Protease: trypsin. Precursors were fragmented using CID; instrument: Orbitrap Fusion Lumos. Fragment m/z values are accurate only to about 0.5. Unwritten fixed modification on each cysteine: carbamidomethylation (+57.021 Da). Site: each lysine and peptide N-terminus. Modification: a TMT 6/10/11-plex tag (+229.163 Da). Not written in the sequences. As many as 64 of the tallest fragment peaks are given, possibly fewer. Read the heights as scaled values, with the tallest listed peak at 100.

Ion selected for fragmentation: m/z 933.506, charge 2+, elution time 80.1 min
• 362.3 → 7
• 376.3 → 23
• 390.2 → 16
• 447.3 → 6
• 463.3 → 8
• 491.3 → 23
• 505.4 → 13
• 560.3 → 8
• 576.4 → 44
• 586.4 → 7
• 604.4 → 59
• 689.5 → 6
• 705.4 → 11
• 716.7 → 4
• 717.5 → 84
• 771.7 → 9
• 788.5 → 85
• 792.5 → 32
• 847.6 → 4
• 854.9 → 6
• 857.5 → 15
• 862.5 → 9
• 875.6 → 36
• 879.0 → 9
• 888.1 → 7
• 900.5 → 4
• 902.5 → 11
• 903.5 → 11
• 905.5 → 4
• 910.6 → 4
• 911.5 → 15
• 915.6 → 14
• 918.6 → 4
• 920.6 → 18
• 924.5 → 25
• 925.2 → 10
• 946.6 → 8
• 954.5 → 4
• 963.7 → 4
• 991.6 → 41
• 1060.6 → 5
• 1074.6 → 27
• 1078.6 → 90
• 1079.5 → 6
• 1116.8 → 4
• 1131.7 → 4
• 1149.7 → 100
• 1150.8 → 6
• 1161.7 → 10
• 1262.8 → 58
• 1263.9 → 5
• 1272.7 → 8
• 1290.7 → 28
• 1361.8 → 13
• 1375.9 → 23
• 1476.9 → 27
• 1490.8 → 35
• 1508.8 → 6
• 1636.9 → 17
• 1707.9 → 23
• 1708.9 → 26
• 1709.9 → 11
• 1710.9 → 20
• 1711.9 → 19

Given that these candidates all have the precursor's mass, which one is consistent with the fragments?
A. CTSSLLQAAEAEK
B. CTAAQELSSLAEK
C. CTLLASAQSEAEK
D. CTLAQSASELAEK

CTLLASAQSEAEK, option C.

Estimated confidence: confident
What each peak is: a1 362.3, y1 376.3, b1 390.2, a2 463.3, b2 491.3, y2 505.4, y3 or a3 576.4, b3-H2O 586.4, b3 604.4, a4 689.5, y4 705.4, b4 717.5, b5 788.5, y5 792.5, a6 847.6, b6-H2O 857.5, b6 875.6, y6-H2O 902.5, y6-NH3 903.5, a7 918.6, y6 920.6, precursor-H2O²⁺ 924.5, b7 946.6, y7 991.6, y8-H2O 1060.6, b8 1074.6, y8 1078.6, y8 13C 1079.5, y9-H2O 1131.7, y9 1149.7, y9 13C 1150.8, b9 1161.7, y10 1262.8, y10 13C 1263.9, b10-H2O 1272.7, b10 1290.7, b11 1361.8, y11 1375.9, y12 1476.9, b12 1490.8